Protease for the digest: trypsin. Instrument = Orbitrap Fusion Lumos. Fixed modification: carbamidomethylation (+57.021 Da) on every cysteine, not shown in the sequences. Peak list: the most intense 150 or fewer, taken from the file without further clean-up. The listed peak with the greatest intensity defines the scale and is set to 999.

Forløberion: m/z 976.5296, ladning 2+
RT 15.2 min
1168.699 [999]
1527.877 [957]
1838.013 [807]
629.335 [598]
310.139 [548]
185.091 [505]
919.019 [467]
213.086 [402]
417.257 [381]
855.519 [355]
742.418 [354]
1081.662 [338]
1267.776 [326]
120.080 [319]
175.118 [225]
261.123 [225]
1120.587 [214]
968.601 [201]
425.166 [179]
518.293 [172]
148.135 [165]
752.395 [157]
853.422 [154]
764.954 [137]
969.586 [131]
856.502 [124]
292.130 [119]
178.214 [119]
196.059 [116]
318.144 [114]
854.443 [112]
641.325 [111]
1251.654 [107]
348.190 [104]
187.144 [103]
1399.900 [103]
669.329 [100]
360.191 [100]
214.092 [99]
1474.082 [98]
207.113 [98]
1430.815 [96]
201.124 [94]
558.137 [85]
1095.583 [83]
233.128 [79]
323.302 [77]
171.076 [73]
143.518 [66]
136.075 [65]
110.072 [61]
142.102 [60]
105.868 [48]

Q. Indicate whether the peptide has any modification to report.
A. No, none to report.

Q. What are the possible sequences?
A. DPPDPYVSLLLLPDKNR
Probability: 99%

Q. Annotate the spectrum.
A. 136.075: imm Y; 175.118: y1; 185.091: a2; 201.124: int. SL; 213.086: b2; 214.092: b2 M+1; 233.128: int. PY-CO; 261.123: int. PY; 292.130: b3-H2O; 310.139: b3; 360.191: int. PYV; 417.257: y3; 425.166: b4; 629.335: y5; 742.418: y6; 855.519: y7; 919.019: y16²⁺; 968.601: y8; 1081.662: y9; 1168.699: y10; 1267.776: y11; 1430.815: y12; 1527.877: y13

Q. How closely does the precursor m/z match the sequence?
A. Referenced to the computed m/z of 976.5280, the error is +1.6 ppm.

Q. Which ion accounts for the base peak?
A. Peak at m/z 1168.699, assigned y10: the last 10 residues (SLLLLPDKNR), charge 1+.

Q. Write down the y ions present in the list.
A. y1, y3, y5, y6, y7, y8, y9, y10, y11, y12, y13 and y16.

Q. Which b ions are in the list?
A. b2, b3 and b4.